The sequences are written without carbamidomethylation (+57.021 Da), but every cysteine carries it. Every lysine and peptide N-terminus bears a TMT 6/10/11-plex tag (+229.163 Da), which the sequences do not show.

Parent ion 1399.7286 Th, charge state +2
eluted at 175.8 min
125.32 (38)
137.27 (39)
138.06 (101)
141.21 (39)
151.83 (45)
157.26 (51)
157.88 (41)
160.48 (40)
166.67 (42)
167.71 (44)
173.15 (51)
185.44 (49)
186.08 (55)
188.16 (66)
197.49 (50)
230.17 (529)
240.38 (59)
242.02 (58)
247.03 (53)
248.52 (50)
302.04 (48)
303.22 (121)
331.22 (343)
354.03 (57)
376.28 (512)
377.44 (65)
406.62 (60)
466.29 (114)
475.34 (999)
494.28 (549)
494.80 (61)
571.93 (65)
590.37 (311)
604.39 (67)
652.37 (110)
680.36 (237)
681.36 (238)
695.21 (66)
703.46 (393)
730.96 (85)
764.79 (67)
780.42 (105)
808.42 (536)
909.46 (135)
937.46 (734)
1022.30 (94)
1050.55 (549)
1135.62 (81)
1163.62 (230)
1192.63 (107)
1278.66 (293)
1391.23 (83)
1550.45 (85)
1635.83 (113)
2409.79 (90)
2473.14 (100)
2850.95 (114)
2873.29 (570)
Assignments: {"y1 +K": 376.28, "y2 +V": 475.34, "y3 +D": 590.37, "y4 +I": 703.46, "y9": 1192.63, "y13": 1635.83, "b1 +T": 331.22, "b2 +Y": 494.28, "b3 +W": 680.36, "b4 +Q": 808.42, "b5 +E": 937.46, "b6 +L": 1050.55, "b7 +I": 1163.62, "b8 +D": 1278.66, "a1": 303.22, "a2": 466.29, "a3": 652.37, "a4": 780.42, "a5": 909.46, "whole tag": 230.17}
Best match: TYWQELIDLNTGESTDIDVK
Conf.: 0.99
Not ruled out: none
Modified residues: only the fixed ones; Share of listed intensity explained: 70%; Backbone bonds with an ion: 13 of 19; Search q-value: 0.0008; Protein match: [Pyruvate dehydrogenase [acetyl-transferring]]-phosphatase 1, mitochondrial (PDP1, Q9P0J1); Species: Homo sapiens

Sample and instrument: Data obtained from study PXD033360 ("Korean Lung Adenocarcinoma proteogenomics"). The sample analysed here came from Homo sapiens. Experimental condition: material: lung tissue; clinical group: never-smoker lung adenocarcinoma without EGFR or ALK alteration; extract: tryptic peptides, high-pH reversed-phase fraction, global proteome; fraction: 14. Enzyme: trypsin. Instrument used: Q Exactive. Fragmentation used: HCD.